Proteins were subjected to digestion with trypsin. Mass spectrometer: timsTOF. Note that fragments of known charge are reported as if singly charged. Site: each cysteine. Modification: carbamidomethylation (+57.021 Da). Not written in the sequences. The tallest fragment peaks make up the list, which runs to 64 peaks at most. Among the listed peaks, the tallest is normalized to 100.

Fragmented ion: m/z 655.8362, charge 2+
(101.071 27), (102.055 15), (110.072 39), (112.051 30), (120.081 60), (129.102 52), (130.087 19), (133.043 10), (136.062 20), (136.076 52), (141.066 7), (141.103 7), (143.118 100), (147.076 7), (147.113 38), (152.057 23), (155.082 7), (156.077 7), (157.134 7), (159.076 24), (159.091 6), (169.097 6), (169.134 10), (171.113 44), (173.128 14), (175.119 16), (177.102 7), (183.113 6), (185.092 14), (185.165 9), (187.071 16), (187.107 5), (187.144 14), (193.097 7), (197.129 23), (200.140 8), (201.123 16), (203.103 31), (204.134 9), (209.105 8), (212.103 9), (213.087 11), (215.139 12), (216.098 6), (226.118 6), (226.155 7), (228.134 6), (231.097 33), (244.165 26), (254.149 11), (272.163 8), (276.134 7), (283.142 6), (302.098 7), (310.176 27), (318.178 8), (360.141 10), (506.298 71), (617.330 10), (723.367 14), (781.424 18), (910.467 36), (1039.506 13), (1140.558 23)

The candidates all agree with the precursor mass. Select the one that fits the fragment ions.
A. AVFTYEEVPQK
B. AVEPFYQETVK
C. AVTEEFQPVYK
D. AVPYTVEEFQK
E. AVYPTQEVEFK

AVTEEFQPVYK, candidate C. Matched fragment ions of the b and y series: 4 for A, 3 for B, 9 for C, 3 for D and 3 for E.

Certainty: high, 99%
Ions assigned: 147.113 = y_1 | 310.176 = y_2 | 506.298 = y_4 | 781.424 = y_6 | 910.467 = y_7 | 1039.506 = y_8 | 1140.558 = y_9 | 171.113 = b_2 | 272.163 = b_3 | 129.102 = y_1-H2O | 130.087 = y_1-NH3 | 617.330 = y_5-NH3 | 254.149 = b_3-H2O | 143.118 = a_2 | 244.165 = a_3 | 169.134 = PV-CO internal | 173.128 = VT-CO internal | 183.113 = VT-H2O internal | 197.129 = PV internal | 201.123 = VT internal | 203.103 = TE-CO internal | 213.087 = TE-H2O internal | 226.118 = QP internal | 231.097 = TE internal | 276.134 = FQ internal | 360.141 = TEE internal | 101.071 = immonium Q | 102.055 = immonium E | 120.081 = immonium F | 136.076 = immonium Y